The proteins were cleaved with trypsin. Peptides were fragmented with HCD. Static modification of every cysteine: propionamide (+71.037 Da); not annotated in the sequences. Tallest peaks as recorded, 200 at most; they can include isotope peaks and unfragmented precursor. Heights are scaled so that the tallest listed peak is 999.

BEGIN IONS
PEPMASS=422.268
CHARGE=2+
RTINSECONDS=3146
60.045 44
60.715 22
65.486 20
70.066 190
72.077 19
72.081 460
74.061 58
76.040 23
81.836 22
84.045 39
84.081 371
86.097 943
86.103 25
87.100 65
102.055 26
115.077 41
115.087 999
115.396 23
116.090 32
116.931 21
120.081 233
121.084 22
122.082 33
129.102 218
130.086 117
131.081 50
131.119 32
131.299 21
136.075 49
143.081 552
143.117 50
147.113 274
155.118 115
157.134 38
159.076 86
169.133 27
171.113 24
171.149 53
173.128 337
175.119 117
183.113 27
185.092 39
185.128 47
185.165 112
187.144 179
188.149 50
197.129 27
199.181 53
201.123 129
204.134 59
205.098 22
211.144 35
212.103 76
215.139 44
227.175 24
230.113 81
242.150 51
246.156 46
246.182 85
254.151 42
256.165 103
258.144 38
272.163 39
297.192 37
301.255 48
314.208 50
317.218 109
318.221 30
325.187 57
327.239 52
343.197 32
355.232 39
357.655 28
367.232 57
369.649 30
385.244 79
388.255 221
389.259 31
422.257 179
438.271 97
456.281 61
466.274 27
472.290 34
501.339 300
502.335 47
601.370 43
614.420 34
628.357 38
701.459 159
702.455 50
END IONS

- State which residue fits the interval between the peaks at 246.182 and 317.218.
  The match is alanine (A): gap 71.036, residue mass 71.037.

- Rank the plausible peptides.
  AASILAAVK
Reliability: very strong, 99%
Alternatives: none

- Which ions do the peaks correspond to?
  a2 at 115.087 | immonium L/I at 86.097 | b2 at 143.081 | immonium V at 72.081 | immonium K-NH3 at 84.081 | internal SI-CO at 173.128 | y5 at 501.339 | y1 at 147.113 | y4 at 388.255 | y1-H2O at 129.102 | y7 at 701.459 | internal SI at 201.123 | y1-NH3 at 130.086 | y3 at 317.218 | internal LAA at 256.165 | b5-H2O at 438.271 | internal AS at 159.076 | y2 at 246.182 | b3 at 230.113 | internal ASIL at 385.244 | b3-H2O at 212.103 | immonium L/I isotope at 87.100 | b5 at 456.281 | b4-H2O at 325.187 | internal IL-CO at 199.181 | internal AAV at 242.150 | internal AV-CO at 143.117 | internal AS-CO at 131.081 | internal SIL at 314.208 | internal LA at 185.128 | immonium S at 60.045 | internal ASI-H2O at 254.151 | internal ASI at 272.163 | internal LAAV at 355.232 | internal LA-CO at 157.134 | y6 at 614.420 | b4 at 343.197 | a2 isotope at 116.090 | y4 isotope at 389.259 | y3 isotope at 318.221 | internal SI-H2O at 183.113 | internal IL at 227.175 | internal AV at 171.113

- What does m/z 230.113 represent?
  The peak at m/z 230.113 belongs to b3, i.e. the first 3 residues (AAS), charge 1+.

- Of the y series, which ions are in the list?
  y1, y2, y3, y4, y5, y6 and y7.

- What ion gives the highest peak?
  That peak, m/z 115.087, is a2: the first 2 residues (AA), charge 1+, minus CO.